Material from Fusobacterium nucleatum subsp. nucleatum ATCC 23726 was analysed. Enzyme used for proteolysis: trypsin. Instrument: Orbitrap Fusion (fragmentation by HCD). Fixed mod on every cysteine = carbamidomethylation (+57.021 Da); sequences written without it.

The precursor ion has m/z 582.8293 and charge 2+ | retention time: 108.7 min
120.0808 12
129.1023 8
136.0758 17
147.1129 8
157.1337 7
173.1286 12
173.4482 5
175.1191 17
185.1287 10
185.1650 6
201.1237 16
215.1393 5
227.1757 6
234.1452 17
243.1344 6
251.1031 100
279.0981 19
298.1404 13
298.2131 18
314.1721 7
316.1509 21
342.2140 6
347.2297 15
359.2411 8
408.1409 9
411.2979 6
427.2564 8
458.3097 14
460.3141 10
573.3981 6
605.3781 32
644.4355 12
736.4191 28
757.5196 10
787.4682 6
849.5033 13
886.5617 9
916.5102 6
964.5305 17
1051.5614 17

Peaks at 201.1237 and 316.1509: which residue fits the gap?
The peaks are 115.0272 apart, matching aspartate (D) with residue mass 115.0269.

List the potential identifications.
LSDLMFVLAR
Est. probability: 99%

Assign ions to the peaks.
{"175.1191": "y(1)", "359.2411": "y(3)", "458.3097": "y(4)", "605.3781": "y(5)", "736.4191": "y(6)", "849.5033": "y(7)", "964.5305": "y(8)", "1051.5614": "y(9)", "201.1237": "b(2)", "316.1509": "b(3)", "342.2140": "y(3)-NH3", "298.1404": "b(3)-H2O", "173.1286": "a(2)", "157.1337": "int. LA-CO", "185.1287": "int. LA", "120.0808": "imm F"}

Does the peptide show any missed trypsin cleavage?
No.

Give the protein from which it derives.
Corrinoid adenosyltransferase (HMPREF0397_0642, D5RBQ7), residues 166 to 175.